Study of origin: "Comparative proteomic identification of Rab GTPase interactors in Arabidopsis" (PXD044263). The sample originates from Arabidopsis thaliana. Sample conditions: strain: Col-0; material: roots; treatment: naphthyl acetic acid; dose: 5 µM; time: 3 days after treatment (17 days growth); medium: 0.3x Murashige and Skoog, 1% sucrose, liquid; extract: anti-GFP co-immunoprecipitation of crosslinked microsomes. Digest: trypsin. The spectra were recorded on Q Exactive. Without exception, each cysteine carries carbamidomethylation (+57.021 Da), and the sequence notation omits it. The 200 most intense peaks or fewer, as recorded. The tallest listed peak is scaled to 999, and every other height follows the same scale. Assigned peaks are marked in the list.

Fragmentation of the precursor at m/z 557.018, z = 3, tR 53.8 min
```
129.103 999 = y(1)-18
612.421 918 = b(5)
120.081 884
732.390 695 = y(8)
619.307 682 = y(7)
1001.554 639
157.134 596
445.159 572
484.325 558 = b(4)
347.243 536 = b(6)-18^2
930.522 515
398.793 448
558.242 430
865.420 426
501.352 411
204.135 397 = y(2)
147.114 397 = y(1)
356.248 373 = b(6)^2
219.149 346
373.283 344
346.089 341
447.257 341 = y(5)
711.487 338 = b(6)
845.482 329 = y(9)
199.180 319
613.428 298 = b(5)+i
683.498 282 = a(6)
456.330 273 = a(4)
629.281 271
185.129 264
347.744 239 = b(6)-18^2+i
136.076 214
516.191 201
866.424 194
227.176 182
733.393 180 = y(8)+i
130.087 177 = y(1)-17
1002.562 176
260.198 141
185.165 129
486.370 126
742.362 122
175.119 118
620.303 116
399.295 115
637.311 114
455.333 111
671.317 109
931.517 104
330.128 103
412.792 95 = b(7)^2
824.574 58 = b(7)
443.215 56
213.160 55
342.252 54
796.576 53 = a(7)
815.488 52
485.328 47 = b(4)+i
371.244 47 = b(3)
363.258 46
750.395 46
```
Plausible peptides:
  RTLLKVIILGDSGVGK, 0.99
Modifications: none
Elemental formula: C75H137N21O21
Bonds covered: 10 of 15
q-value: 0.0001
Stretches of unproven order: R1-L3, G10-D11, S12-V14